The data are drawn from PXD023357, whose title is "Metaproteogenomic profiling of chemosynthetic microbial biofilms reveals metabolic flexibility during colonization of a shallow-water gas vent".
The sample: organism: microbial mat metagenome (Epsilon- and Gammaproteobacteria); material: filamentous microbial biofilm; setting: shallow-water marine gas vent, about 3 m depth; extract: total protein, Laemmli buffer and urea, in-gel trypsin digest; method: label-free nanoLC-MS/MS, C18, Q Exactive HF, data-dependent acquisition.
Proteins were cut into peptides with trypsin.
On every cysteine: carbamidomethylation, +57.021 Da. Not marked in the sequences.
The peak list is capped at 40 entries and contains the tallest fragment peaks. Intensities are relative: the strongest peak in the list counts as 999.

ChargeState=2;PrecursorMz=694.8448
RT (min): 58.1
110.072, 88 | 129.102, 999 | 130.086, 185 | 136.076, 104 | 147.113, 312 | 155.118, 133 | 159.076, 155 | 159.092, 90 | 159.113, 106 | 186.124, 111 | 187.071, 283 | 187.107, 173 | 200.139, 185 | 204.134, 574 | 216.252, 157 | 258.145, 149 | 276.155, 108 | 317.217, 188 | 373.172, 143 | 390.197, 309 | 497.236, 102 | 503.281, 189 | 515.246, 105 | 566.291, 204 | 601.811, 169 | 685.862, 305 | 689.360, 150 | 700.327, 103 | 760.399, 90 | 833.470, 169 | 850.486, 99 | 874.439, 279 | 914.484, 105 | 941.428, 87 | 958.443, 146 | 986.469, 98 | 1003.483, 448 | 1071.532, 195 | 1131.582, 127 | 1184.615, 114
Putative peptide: DAAKT[Formyl]NAWLNEK (probable, 90%)
Precursor mass error: +1.3 ppm
Explained intensity: 62%
Bond coverage: 10 of 11
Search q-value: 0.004
Measured neutral mass: 1387.675 Da
Fragment ions:
- 147.11: y1
- 276.16: y2
- 390.20: y3
- 503.28: y4
- 689.36: y5
- 760.40: y6
- 874.44: y7
- 1003.48: y8
- 1131.58: y9
- 566.29: y9²⁺
- 601.81: y10²⁺
- 187.07: b2
- 515.25: b5
- 700.33: b7
- 129.10: y1-H2O
- 130.09: y1-NH3
- 258.15: y2-H2O
- 373.17: y3-NH3
- 497.24: b5-H2O
- 159.08: a2
- 200.14: internal AK
- 159.09: Imm-W